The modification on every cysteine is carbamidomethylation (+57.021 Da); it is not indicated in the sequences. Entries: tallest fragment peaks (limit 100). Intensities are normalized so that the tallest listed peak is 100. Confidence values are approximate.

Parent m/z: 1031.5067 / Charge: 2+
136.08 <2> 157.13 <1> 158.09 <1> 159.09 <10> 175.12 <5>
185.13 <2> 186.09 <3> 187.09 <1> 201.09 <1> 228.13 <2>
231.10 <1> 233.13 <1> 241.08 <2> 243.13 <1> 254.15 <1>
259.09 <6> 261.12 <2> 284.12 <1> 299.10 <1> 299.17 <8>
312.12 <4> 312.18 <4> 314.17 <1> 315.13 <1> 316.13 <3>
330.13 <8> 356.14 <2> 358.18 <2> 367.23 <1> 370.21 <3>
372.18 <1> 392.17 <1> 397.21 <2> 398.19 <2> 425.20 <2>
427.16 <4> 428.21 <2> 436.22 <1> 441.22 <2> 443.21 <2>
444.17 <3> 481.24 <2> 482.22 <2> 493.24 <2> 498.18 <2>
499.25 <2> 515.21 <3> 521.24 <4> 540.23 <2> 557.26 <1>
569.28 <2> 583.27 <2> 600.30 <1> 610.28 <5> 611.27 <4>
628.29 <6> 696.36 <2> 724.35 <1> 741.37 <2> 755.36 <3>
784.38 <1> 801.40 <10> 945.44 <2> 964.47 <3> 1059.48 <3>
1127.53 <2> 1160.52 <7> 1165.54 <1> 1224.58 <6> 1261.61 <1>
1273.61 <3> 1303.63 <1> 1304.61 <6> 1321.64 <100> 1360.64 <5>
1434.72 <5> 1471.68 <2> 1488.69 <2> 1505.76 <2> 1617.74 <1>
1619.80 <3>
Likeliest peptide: EEAINALPPYYPALQGCR (secure)
Calculated mass: 2060.9990 Da
Error: -0.1 ppm
Intensity explained: 72%
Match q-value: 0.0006
Measured neutral mass: 2060.999 Da
Residues whose order the peaks leave open: P12-Q15, G16-C17
Fragment ions: 136.08 -> immonium Y | 157.13 -> internal-AI-CO | 158.09 -> y1-NH3 | 175.12 -> y1 | 185.13 -> internal-AI | 186.09 -> internal-NA | 201.09 -> internal-EA | 228.13 -> internal-IN | 231.10 -> a2 | 233.13 -> internal-PY-CO | 241.08 -> b2-H2O | 259.09 -> b2 | 261.12 -> internal-PY | 299.17 -> internal-AIN | 312.12 -> b3-H2O | 314.17 -> internal-EAI | 330.13 -> b3 | 358.18 -> internal-PPY | 370.21 -> internal-AINA | 392.17 -> y3 | 425.20 -> b4-H2O | 428.21 -> internal-EAIN | 443.21 -> b4 | 521.24 -> internal-PPYY | 540.23 -> b5-NH3 | 557.26 -> b5 | 600.30 -> a6 | 610.28 -> b6-H2O | 611.27 -> b6-NH3 | 628.29 -> b6 | 724.35 -> b7-NH3 | 741.37 -> b7 | 784.38 -> y7-NH3 | 801.40 -> y7 | 964.47 -> y8 | 1127.53 -> y9 | 1224.58 -> y10 | 1261.61 -> b11 | 1304.61 -> y11-NH3 | 1321.64 -> y11 | 1434.72 -> y12 | 1505.76 -> y13 | 1619.80 -> y14

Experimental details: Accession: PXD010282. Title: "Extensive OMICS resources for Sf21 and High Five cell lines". Species in the dataset: Spodoptera frugiperda and Trichoplusia ni. Recorded for this sample: strain: Sf21; material: cells; extract: tryptic peptides, high pH reversed-phase prefractionated; method: MaxQuant Andromeda peak list, HCD FTMS. Proteins were subjected to digestion with trypsin. The peak lists were processed by MaxQuant, which moves fragments of known charge to their 1+ m/z.